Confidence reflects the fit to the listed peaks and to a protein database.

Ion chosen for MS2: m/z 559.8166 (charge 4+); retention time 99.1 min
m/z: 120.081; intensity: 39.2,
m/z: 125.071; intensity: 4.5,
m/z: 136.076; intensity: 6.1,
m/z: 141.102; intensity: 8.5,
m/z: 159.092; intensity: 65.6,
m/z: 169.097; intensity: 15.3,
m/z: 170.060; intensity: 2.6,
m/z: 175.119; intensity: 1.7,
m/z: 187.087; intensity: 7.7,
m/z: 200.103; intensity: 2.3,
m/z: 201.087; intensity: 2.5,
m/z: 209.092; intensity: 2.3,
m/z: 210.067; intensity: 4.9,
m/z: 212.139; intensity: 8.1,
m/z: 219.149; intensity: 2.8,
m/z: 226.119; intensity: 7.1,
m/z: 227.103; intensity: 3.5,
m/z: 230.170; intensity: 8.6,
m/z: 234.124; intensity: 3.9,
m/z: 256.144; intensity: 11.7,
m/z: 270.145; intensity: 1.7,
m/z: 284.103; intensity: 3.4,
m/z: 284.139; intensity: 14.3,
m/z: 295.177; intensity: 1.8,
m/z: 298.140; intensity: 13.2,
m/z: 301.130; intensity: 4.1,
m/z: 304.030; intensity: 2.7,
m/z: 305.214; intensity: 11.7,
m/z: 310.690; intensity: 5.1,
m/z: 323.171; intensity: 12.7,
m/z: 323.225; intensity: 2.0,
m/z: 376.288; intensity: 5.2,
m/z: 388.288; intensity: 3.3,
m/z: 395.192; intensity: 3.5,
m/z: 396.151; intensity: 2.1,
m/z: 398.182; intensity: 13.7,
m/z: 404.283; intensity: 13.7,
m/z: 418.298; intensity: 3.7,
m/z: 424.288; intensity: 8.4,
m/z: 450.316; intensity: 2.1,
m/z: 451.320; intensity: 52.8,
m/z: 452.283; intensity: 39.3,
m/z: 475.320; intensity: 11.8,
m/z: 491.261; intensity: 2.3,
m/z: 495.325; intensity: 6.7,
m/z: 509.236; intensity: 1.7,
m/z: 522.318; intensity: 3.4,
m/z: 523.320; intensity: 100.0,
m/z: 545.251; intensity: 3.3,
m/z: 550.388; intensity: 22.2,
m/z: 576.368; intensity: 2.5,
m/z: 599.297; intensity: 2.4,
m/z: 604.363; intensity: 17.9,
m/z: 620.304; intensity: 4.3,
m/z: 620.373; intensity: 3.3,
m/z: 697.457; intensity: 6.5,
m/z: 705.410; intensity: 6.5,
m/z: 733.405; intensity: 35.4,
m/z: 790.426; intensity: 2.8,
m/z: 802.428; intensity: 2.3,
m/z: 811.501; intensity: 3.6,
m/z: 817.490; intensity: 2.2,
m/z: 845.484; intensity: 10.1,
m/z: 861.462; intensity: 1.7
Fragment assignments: y1 (451.320), y2 (550.388), y3 (697.457), y4 (811.501), b1 (452.283), b2 (523.320), b3 (620.373), b5 (845.484), a1 (424.288), a2 (495.325), a5 (817.490), internal-AP-28 (141.102), internal-AP (169.097), internal-AE (201.087), internal-EP-18 (209.092), internal-PQ (226.119), internal-EP (227.103), internal-PW-28 (256.144), internal-PW (284.139), internal-PAE (298.140), internal-WN (301.130), internal-PPQ (323.171), internal-PAEP (395.192), internal-PWN (398.182), internal-PPQPA (491.261), internal-PWNF (545.251), internal-PPQPAE (620.304), imm F (120.081), imm W (159.092), whole tag (305.214)
Top hit: [TMTpro]-FAPPQPAEPWNFVK[TMTpro]
Assignment confidence: firm
Theoretical neutral mass: 2235.2338 Da
Precursor error: +1.6 ppm
Cleavages seen: 8 of 13
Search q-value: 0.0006
Protein: Carboxylesterase 1D (Ces1d, P16303)
Position in protein: 65-78
Organism: Rattus norvegicus
Observed mass: 2235.237 Da
Order not fixed by the main ion series: P4-Q5, P6-W10

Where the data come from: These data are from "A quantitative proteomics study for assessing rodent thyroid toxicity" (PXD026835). Sampled organism(s): Rattus norvegicus. Conditions of this sample: strain: Wistar (RjHan:WI), male; material: liver; fraction: 1. The digesting enzyme was trypsin. Instrument: Q Exactive HF, HCD.